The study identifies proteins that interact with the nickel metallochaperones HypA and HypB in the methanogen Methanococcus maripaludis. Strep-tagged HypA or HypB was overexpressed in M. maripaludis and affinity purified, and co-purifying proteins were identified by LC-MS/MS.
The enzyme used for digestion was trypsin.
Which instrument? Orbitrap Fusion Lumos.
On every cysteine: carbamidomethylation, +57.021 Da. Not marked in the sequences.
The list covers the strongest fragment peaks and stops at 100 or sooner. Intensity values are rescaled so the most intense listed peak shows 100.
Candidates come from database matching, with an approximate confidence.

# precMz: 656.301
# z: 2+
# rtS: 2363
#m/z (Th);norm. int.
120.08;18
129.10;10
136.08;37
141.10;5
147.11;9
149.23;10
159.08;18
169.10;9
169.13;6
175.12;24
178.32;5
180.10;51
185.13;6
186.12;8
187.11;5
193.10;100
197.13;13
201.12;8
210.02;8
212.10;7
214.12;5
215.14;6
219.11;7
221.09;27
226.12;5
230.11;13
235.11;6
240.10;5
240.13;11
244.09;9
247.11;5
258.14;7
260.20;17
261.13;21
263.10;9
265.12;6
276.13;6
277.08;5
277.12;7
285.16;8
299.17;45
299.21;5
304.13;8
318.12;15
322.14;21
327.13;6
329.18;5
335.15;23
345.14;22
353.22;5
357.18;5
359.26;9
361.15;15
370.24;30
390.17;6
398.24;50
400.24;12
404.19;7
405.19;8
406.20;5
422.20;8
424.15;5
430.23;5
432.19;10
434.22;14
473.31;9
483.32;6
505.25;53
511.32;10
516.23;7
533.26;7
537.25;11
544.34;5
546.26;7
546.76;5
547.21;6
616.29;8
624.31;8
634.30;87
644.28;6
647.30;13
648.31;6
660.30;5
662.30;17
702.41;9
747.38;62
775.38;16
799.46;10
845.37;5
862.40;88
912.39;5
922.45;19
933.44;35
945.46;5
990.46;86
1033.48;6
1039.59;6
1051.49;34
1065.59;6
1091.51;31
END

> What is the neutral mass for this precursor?
It is 1310.587 Da, since (m/z − 1.00728) × 2 gives that value.

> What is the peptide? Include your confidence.
GYTGADIEAVCR
ID confidence: very strong, 99%

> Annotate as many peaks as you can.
{"y1": 175.12, "y2": 335.15, "y3": 434.22, "y4": 505.25, "y5": 634.30, "y6": 747.38, "y7": 862.40, "y8": 933.44, "y9": 990.46, "y10": 1091.51, "y10++": 546.26, "b2": 221.09, "b3": 322.14, "y2-NH3": 318.12, "y5-H2O": 616.29, "y10-H2O++": 537.25, "b3-H2O": 304.13, "b4-H2O": 361.15, "b5-H2O": 432.19, "b6-H2O": 547.21, "a2": 193.10, "p-H2O++": 647.30, "internal TG": 159.08, "internal TGA-H2O": 212.10, "internal TGA": 230.11, "internal GAD": 244.09, "internal YT-H2O": 247.11, "internal YT": 265.12, "internal TGAD": 345.14, "internal GADI": 357.18, "Y immonium": 136.08}

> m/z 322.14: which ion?
The signal at m/z 322.14 is annotated b3: the first 3 residues (GYT), charge 1+.

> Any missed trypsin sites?
None.

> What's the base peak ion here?
The identity of the m/z 193.10 peak is a2: the first 2 residues (GY), charge 1+, minus CO.

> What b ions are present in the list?
b2 and b3.